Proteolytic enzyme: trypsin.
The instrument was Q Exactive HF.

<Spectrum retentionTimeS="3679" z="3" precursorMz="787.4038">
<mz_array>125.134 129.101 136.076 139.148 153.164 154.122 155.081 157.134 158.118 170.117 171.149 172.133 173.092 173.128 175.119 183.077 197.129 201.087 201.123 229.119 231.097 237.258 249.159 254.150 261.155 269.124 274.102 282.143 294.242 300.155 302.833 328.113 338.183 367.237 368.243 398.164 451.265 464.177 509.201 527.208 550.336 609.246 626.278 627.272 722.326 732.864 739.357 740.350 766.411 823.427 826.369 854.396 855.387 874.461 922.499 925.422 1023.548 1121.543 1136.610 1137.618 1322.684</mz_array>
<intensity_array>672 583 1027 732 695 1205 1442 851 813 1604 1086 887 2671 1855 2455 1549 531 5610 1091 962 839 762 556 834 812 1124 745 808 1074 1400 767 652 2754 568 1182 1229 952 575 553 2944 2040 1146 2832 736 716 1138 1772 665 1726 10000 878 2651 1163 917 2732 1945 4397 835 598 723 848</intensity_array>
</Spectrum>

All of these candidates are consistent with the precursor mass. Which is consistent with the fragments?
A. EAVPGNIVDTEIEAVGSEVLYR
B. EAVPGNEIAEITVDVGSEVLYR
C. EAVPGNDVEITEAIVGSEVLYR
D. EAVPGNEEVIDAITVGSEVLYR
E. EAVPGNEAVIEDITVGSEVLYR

The answer is D, EAVPGNEEVIDAITVGSEVLYR. How many b and y ions does each candidate match? 9 for A, 10 for B, 9 for C, 14 for D and 11 for E.

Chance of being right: 0.99
Explained peaks: Y immonium (136.076) | internal PG (155.081) | a_2 (173.092) | internal TV-CO (173.128) | y_1 (175.119) | b_2-H2O (183.077) | internal VP (197.129) | b_2 (201.087) | internal TV (201.123) | internal EV (229.119) | internal VPG (254.150) | internal PGN (269.124) | internal GSE (274.102) | b_3-H2O (282.143) | b_3 (300.155) | y_2 (338.183) | internal PGNE (398.164) | y_3 (451.265) | internal PGNEE (527.208) | y_4 (550.336) | internal PGNEEV (626.278) | y_6 (766.411) | y_7 (823.427) | b_8 (826.369) | y_8 (922.499) | b_9 (925.422) | y_9 (1023.548) | y_10 (1136.610) | y_10 isotope (1137.618) | y_12 (1322.684)